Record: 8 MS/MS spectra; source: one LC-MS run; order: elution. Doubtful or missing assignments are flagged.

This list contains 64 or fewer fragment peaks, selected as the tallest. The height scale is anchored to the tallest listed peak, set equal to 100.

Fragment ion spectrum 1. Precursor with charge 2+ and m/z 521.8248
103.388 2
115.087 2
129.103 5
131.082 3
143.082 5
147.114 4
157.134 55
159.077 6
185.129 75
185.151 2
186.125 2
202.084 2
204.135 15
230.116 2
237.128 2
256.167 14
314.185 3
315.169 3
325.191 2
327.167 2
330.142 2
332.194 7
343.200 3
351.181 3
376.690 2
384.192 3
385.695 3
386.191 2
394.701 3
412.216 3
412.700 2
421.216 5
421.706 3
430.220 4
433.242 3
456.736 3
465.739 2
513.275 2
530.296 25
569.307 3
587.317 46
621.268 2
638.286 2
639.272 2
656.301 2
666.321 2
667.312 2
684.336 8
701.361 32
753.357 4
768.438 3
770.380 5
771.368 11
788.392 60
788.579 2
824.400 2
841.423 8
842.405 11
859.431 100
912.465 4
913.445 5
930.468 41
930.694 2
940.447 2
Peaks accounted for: no assignments
First choice: unidentified
Measured neutral mass: 1041.635 Da
Several fragments fit a peptide of similar m/z: LAASNGPTQGK (2+), giving 147.114 [y1+]; 185.129 [b2+]; 204.135 [y2+]; 256.167 [b3+]; 332.194 [y3+]; 343.200 [b4+]; 433.242 [y4+]; 530.296 [y5+]; 587.317 [y6+]; 701.361 [y7+]; 788.392 [y8+]; 859.431 [y9+]; 930.468 [y10+]

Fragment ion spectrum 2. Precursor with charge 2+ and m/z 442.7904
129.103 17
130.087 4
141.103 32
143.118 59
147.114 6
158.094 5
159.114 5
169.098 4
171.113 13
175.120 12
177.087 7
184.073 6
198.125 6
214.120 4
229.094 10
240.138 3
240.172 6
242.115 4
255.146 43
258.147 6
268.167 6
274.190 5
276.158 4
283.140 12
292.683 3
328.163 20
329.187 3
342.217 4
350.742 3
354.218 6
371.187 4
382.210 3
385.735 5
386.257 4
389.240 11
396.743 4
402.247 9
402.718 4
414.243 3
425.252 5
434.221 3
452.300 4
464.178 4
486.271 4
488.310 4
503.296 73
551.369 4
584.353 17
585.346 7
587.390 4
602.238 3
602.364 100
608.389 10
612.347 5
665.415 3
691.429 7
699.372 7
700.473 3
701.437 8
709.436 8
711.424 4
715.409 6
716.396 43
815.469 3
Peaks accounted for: no assignments
First choice: no peptide assigned
Measured neutral mass: 883.566 Da

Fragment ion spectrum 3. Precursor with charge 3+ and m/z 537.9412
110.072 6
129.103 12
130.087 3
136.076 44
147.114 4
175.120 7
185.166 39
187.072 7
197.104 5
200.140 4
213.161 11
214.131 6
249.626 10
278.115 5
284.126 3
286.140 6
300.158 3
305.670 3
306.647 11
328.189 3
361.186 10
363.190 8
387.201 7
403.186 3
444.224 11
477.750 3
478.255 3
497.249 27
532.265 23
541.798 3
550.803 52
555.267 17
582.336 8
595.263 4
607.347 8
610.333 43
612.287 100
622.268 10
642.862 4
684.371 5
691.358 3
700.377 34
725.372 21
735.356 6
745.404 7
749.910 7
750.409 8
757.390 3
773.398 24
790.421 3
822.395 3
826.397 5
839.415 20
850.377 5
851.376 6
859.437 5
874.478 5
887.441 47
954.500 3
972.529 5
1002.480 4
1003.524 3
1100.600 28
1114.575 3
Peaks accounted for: 175.120 [y1+]; 361.186 [y3+]; 249.626 [y4++]; 555.267 [y5+]; 612.287 [y6+]; 306.647 [y6++]; 725.372 [y7+]; 363.190 [y7++]; 839.415 [y8+]; 1002.480 [y9+]; 387.201 [b7++]; 887.441 [b8+]; 444.224 [b8++]; 595.263 [y6-NH3+]; 822.395 [y8-NH3+]; 200.140 [a2+]; 859.437 [a8+]; 532.265 [parent-NH3+++]; 187.072 [internal GE]; 278.115 [internal YN]; 284.126 [internal PGE]; 286.140 [internal GEV]; 110.072 [imm. H]; 136.076 [imm. Y]
First choice: (ac)-GKPGEVYNIGGHGER
Estimated confidence: 50%
Next best: GK(ac)PGEVYNIGGHGER, 35%
Measured neutral mass: 1610.802 Da

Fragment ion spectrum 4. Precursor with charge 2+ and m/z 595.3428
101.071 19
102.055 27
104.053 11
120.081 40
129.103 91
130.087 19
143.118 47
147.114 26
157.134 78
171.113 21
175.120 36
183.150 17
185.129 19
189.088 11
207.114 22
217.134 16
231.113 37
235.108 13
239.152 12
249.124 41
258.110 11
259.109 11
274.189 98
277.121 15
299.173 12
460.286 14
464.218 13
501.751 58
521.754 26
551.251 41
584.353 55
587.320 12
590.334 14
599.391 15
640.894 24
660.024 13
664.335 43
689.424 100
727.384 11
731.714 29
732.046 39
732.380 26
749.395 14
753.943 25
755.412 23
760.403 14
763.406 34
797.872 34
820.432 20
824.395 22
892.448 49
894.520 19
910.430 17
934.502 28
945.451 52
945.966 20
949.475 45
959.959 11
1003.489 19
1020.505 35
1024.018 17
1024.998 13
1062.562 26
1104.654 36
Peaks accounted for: 175.120 [y1+]; 934.502 [y8+]; 755.412 [b7+]; 239.152 [b2-NH3+]; 102.055 [imm. E]; 120.081 [imm. F]
First choice: VRAAVEEIFR
Estimated confidence: 55%
Next best: none found
Measured neutral mass: 1188.671 Da

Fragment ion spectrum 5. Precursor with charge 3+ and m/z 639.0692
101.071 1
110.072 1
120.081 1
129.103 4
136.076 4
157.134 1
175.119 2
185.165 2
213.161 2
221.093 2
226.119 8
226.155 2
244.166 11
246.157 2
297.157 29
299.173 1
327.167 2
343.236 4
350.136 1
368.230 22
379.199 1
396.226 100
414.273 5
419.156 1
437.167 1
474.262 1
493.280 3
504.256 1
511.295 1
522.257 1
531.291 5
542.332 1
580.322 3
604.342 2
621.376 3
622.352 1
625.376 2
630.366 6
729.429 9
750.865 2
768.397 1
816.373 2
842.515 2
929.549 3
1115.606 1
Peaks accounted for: 175.119 [y1+]; 343.236 [y6++]; 474.262 [b5+]; 630.366 [b6+]; 842.515 [b15++]; 244.166 [a3+]; 120.081 [imm. F]
First choice: TGITTRLINFIKIIVGR
Estimated confidence: 35%
Next best: none found
Measured neutral mass: 1914.186 Da
Probably co-isolated: YGESIVVGIDAR (2+), giving 221.093 [b2+]; 246.157 [y2+]; 350.136 [b3+]; 437.167 [b4+]; 531.291 [y5+]; 729.429 [y7+]; 929.549 [y9+]; 1115.606 [y11+]

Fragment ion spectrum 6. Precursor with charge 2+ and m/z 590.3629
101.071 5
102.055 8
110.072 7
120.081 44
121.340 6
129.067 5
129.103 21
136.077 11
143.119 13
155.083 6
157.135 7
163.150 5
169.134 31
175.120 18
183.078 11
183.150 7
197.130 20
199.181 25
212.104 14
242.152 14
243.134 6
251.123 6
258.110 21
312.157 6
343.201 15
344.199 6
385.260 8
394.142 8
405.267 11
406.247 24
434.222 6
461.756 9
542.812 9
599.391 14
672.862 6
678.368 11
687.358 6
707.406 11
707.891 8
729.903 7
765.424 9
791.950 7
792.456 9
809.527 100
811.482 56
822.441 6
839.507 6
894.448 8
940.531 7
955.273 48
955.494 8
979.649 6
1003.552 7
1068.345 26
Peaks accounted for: 175.120 [y1+]; 385.260 [y3+]; 599.391 [y5+]; 809.527 [y7+]; 405.267 [y7++]; 258.110 [b3+]; 183.078 [b2-H2O+]; 102.055 [a1+]; 242.152 [internal AGL]
First choice: EAGLPLTLPLR
Estimated confidence: 90%
Next best: none found
Mods: none; Measured neutral mass: 1178.711 Da

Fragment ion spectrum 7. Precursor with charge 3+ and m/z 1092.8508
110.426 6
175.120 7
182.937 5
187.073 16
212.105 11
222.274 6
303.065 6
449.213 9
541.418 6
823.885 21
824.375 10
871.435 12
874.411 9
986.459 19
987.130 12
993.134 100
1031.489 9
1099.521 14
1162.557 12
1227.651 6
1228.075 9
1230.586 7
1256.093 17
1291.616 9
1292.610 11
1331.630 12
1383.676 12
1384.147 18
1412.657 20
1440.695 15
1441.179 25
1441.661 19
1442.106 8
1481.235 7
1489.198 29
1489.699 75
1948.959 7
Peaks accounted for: 175.120 [y1+]; 871.435 [y6+]; 986.459 [y7+]; 1230.586 [y9+]; 1331.630 [y10+]; 1256.093 [y20++]; 1291.616 [y21++]; 1489.198 [y26++]; 993.134 [y26+++]; 187.073 [b2+]; 212.105 [internal PGG]; 1489.699 [y26++ iso1]
First choice: EGIPGGPSAGMYVSREELDTMLDEYYQIR
Estimated confidence: 90%
Next best: none found
Mods: none; Measured neutral mass: 3275.531 Da

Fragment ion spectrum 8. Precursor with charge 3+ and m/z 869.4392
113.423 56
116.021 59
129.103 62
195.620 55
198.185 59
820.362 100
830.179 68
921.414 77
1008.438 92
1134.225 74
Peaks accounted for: 820.362 [y8+]; 921.414 [y9+]; 1008.438 [y10+]
First choice: KIEVAISAGADAIMDLSTGGDIDGMR
Estimated confidence: 60%
Next best: none found
Measured neutral mass: 2605.296 Da

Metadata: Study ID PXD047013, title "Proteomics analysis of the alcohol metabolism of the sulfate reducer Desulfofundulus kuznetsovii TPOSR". The biological material was derived from Desulfofundulus sp. TPOSR. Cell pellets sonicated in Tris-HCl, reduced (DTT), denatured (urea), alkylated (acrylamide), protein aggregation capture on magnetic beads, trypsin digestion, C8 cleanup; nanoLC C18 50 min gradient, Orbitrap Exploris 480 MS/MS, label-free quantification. Conditions of this sample: strain: TPOSR (DSM 110707); genome: GCF_011393055.1; material: cells; treatment: lactate (20 mM) as electron donor; time: mid-exponential phase. The peptides come from proteins digested with trypsin. Instrument and fragmentation method: Orbitrap Exploris 480, HCD.